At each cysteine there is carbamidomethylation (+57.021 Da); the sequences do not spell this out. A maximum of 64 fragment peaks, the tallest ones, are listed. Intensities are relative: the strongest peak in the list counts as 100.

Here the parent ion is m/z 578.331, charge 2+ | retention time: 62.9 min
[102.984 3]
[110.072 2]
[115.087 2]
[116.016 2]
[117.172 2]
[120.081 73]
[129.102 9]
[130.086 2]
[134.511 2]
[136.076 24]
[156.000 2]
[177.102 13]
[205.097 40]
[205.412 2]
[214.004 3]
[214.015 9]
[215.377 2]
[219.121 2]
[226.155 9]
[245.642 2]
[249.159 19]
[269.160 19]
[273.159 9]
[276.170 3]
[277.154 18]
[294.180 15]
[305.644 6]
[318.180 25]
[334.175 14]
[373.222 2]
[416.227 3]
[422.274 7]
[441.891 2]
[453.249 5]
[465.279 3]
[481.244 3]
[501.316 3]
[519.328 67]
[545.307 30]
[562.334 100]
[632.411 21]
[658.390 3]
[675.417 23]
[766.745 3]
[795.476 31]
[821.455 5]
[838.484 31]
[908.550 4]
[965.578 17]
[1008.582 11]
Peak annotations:
m/z 562.33: y4
m/z 120.08: Imm-F
m/z 205.10: b2
m/z 838.48: y6
m/z 545.31: y4-NH3
m/z 318.18: b3
m/z 136.08: Imm-Y
m/z 675.42: y5
m/z 269.16: internal-PK[+43.0058]
m/z 277.15: y2-NH3
m/z 294.18: y2
m/z 334.18: internal-GLY
m/z 177.10: a2
m/z 1008.58: y8
m/z 129.10: y1-H2O
m/z 273.16: y4-NH3^2+
m/z 821.46: y6-NH3
m/z 453.25: a4
m/z 416.23: internal-PK[+43.0058]F
m/z 481.24: b4
m/z 465.28: y3
m/z 658.39: y5-NH3
m/z 276.17: y2-H2O
m/z 130.09: y1-NH3
Peptide call: FGLYLPK[+43.0058]FK
Posterior probability: 0.85
Next best: n/a
Modified residues: carbamylation on K7 | Formula: C59H86N12O12 | Matched intensity: 68% | Protein: Electrogenic aspartate/glutamate antiporter SLC25A12, mitochondrial (Slc25a12, Q8BH59) | Position in protein: 653-661 | Organism: Mus musculus | Measured neutral mass: 1154.647 Da | Stretches of unproven order: F8-K9

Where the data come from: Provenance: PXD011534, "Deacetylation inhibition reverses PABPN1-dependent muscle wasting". Species: Mus musculus. Conditions of this sample: genotype: PABPN1 knockdown (shRNA); extract: acetyl-lysine peptide enrichment. enzyme=trypsin. The spectra were recorded on Q Exactive.